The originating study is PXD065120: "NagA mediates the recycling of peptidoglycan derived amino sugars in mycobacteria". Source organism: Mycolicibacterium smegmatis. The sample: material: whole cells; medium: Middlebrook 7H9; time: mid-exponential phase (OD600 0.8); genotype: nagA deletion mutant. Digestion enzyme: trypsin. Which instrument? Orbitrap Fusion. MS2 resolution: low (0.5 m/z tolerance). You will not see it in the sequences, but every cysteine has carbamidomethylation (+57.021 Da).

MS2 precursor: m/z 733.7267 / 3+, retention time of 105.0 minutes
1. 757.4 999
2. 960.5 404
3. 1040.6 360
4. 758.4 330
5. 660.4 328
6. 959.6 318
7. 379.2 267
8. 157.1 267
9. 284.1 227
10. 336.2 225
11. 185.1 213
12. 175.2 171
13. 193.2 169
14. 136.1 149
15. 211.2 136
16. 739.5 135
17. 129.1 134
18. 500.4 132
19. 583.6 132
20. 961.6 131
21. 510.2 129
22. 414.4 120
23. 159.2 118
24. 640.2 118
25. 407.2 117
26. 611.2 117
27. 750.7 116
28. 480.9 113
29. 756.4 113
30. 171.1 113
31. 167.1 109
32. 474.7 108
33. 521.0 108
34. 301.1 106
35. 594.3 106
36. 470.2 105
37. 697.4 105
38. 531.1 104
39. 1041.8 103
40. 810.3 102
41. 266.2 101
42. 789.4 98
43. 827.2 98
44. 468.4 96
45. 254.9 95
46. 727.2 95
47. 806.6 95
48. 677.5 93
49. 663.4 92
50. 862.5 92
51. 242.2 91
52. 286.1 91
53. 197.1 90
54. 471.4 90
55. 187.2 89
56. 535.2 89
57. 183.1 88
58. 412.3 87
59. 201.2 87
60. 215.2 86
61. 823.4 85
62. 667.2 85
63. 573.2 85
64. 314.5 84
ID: GYDAILLGAIGDPSVPSGVLER (0.90)
Modifications: none | Precursor error: -0.0 ppm | Intensity explained: 37% | Bond coverage: 7 of 21 | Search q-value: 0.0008 | Precursor neutral mass: 2198.158 Da
What each peak is: 136.1 [imm(Y)], 175.2 [y1], 336.2 [b3], 379.2 [a4 or y7 2+], 407.2 [b4], 521.0 [y10 2+], 573.2 [y5], 660.4 [y6], 663.4 [y13 2+ or b14-H2O 2+], 757.4 [y7], 758.4 [y7 13C], 959.6 [a10], 1040.6 [y10]